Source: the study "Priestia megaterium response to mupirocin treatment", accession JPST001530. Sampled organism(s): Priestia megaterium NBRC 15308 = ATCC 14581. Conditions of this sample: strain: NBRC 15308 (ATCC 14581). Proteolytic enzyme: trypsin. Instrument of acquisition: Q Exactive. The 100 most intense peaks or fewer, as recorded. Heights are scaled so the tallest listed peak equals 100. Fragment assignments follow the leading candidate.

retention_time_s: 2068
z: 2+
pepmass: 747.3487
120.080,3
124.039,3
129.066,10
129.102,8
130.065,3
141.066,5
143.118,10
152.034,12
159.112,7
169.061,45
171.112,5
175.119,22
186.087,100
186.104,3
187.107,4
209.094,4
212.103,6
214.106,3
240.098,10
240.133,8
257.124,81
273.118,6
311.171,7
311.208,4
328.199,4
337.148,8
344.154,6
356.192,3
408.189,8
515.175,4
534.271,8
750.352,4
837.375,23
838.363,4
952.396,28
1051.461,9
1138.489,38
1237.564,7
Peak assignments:
175.119	y1 +R
534.271	y4 +MVE
750.352	y6 +SE
837.375	y7 +S
952.396	y8 +D
1051.461	y9 +V
1138.489	y10 +S
1237.564	y11 +V
186.087	b2 +GQ
257.124	b3 +A
356.192	b4 +V
169.061	b2-NH3
240.098	b3-NH3
328.199	a4
143.118	int(AV-CO)
159.112	int(VS-CO)
171.112	int(AV)
187.107	int(VS)
ID: GQAVSVDSSEMVER
Estimated probability: 0.99
Mods: none; Precursor error: +0.1 ppm; Cleavages seen: 9 of 13; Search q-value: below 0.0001; Protein match: Thymidine kinase (tdk, A0A0B6AAP3); Position in protein: 194-207; Taxon: Priestia megaterium; Observed mass: 1492.683 Da; Residues the ladder does not order: G1-Q2, S9-E10, M11-E13